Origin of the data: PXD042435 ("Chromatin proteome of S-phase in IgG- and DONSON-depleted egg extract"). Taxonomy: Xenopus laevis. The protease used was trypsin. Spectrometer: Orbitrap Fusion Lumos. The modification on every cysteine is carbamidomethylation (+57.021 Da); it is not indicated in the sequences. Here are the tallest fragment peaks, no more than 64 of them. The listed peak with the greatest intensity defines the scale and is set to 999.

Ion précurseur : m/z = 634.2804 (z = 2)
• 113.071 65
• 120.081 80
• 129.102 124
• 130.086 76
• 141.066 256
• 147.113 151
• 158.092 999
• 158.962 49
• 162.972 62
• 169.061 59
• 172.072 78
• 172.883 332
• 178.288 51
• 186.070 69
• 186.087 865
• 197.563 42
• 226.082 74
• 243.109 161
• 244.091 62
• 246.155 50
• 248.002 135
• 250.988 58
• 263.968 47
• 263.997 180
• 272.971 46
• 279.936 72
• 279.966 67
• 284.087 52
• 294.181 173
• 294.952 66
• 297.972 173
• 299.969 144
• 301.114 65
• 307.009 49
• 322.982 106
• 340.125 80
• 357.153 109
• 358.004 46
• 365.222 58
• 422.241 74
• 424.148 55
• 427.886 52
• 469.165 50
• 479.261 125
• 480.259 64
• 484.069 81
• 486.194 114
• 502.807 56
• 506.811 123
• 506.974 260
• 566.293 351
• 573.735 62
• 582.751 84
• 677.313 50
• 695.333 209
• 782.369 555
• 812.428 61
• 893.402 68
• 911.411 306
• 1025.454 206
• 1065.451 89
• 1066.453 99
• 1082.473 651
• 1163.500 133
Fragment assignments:
| m/z | ion |
|---|---|
| 147.113 | y1 |
| 294.181 | y2 |
| 365.222 | y3 |
| 422.241 | y4 |
| 479.261 | y5 |
| 566.293 | y6 |
| 695.333 | y7 |
| 782.369 | y8 |
| 911.411 | y9 |
| 1025.454 | y10 |
| 1082.473 | y11 |
| 186.087 | b2 |
| 243.109 | b3 |
| 357.153 | b4 |
| 486.194 | b5 |
| 129.102 | y1-H2O |
| 130.086 | y1-NH3 |
| 893.402 | y9-H2O |
| 1065.451 | y11-NH3 |
| 169.061 | b2-NH3 |
| 226.082 | b3-NH3 |
| 340.125 | b4-NH3 |
| 469.165 | b5-NH3 |
| 158.092 | a2 |
| 172.072 | int(GN) |
| 244.091 | int(NE) |
| 301.114 | int(GNE) |
| 120.081 | F immonium |
| 1066.453 | y11-NH3 isotope |
Putative IDs: {"NAGNESESGGAFK": "99%"}
Modified residues: none; Formula: C51H78N16O22; Monoisotopic mass: 1266.5477 Da; Error: -1.1 ppm; Backbone bonds with an ion: 11 of 12